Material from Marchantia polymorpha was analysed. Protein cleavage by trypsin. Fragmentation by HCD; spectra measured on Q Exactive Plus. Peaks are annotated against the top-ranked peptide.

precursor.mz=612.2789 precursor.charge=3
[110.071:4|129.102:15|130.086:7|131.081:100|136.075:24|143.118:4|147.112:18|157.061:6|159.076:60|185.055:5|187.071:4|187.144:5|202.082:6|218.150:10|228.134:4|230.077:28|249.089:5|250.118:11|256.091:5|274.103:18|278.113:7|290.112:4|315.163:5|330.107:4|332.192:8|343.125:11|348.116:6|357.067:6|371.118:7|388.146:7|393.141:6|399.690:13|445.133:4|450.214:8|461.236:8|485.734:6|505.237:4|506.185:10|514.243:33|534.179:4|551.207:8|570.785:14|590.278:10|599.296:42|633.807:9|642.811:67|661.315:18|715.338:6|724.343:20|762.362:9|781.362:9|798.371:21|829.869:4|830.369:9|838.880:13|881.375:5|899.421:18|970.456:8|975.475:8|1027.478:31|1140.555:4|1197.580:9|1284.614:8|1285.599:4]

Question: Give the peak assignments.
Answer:
- 147.112: y1
- 218.150: y2
- 332.192: y3
- 461.236: y4
- 590.278: y5
- 661.315: y6
- 798.371: y7
- 399.690: y7++
- 899.421: y8
- 450.214: y8++
- 970.456: y9
- 485.734: y9++
- 1027.478: y10
- 514.243: y10++
- 1140.555: y11
- 570.785: y11++
- 1197.580: y12
- 599.296: y12++
- 1284.614: y13
- 642.811: y13++
- 724.343: y14++
- 781.362: y15++
- 838.880: y16++
- 159.076: b2
- 274.103: b3
- 388.146: b4
- 551.207: b5
- 129.102: y1-H2O
- 130.086: y1-NH3
- 315.163: y3-NH3
- 505.237: y10-H2O++
- 633.807: y13-H2O++
- 715.338: y14-H2O++
- 829.869: y16-H2O++
- 830.369: y16-NH3++
- 256.091: b3-H2O
- 371.118: b4-NH3
- 534.179: b5-NH3
- 131.081: a2
- 187.071: internal AD
- 202.082: internal DN-CO
- 228.134: internal GLG
- 230.077: internal DN
- 250.118: internal NY-CO
- 278.113: internal NY
- 393.141: internal DNY
- 110.071: H immonium
- 136.075: Y immonium

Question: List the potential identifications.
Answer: SADNYSGLGATHAEENAK
Chance of being right: 0.99

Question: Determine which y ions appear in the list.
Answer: y1, y2, y3, y4, y5, y6, y7, y8, y9, y10, y11, y12, y13, y14, y15 and y16.

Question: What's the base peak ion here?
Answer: The peak at m/z 131.081 is the ion a2, which here means the first 2 residues (SA), charge 1+, minus CO.